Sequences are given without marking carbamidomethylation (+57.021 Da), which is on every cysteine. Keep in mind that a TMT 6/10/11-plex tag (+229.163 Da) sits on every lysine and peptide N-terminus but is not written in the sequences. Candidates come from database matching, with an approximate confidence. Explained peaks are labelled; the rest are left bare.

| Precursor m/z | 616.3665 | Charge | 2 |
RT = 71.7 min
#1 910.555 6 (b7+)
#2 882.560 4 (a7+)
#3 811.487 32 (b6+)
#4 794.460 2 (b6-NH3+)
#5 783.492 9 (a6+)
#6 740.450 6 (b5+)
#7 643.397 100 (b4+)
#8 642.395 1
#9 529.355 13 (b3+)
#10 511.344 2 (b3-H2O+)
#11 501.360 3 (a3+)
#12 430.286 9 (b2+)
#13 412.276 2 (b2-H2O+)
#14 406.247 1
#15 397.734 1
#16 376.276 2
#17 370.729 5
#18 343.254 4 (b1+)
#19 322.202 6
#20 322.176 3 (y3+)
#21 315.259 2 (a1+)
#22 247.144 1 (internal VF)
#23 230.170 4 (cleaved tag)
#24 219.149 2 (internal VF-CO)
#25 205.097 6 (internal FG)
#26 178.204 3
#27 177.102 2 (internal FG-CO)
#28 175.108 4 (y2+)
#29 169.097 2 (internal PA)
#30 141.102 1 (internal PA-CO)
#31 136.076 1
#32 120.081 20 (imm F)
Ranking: {"LSVNPAVFGV": "firm, 99%"}
Formula: C55[13C]4H95N12[15N]O15 | Calculated mass: 1230.7175 Da | Precursor error: +0.8 ppm | Intensity explained: 92% | Backbone bonds with an ion: 8 of 9 | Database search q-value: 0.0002 | From protein: von Willebrand factor A domain-containing protein 5A (Vwa5a, Q99KC8) | Residues: 784-793 | Measured neutral mass: 1230.718 Da | Order not fixed by the main ion series: G9-V10

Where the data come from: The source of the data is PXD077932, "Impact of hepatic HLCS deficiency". The sample is from Mus musculus. Recorded for this sample: run type: fraction series; material: liver; genotype: Hlcs floxed; time: 24 h fasted; tmt mix: eGFP-injected control and iCre-injected Hlcs liver knockout; fraction: 11. The protein sample was treated with trypsin for digestion. Fragment spectra were generated by HCD and measured on Orbitrap Fusion Lumos.